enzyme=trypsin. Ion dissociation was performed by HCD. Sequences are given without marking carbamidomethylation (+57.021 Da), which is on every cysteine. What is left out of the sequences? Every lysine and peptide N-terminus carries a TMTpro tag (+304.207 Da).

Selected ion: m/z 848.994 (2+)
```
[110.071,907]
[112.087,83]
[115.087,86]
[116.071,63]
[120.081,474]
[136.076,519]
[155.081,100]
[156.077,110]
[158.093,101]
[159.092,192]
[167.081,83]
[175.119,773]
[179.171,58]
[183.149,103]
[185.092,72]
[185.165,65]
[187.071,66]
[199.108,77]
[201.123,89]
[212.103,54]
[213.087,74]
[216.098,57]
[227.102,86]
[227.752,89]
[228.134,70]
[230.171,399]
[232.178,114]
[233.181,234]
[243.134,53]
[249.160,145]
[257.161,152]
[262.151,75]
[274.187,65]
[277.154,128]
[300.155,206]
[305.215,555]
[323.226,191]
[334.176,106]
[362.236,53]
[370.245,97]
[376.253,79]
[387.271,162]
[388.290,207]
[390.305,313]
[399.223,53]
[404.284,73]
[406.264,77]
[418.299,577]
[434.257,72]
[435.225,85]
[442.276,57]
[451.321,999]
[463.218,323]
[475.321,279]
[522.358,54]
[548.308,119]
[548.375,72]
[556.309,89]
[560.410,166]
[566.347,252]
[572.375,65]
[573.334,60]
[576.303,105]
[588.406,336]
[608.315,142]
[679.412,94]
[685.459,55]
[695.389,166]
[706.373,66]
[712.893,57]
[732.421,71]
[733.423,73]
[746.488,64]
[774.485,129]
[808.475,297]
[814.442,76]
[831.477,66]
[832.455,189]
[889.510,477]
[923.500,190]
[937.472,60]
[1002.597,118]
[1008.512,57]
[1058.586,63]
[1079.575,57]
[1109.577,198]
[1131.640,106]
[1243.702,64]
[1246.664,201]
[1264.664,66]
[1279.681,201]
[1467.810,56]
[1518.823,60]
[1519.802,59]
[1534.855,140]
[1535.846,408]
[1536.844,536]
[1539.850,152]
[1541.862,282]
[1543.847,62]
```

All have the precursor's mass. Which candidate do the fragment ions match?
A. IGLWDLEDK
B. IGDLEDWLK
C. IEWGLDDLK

A, IGLWDLEDK. For the b and y ions, the match counts are 15 for A, 5 for B and 5 for C.

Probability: 99%
Peak assignments:
* 451.321 = y_1
* 566.347 = y_2
* 695.389 = y_3
* 808.475 = y_4
* 923.500 = y_5
* 1109.577 = y_6
* 1279.681 = y_8
* 418.299 = b_1
* 475.321 = b_2
* 588.406 = b_3
* 774.485 = b_4
* 889.510 = b_5
* 1002.597 = b_6
* 1131.640 = b_7
* 1246.664 = b_8
* 390.305 = a_1
* 560.410 = a_3
* 746.488 = a_4
* 159.092 = immonium W
* 305.215 = whole tag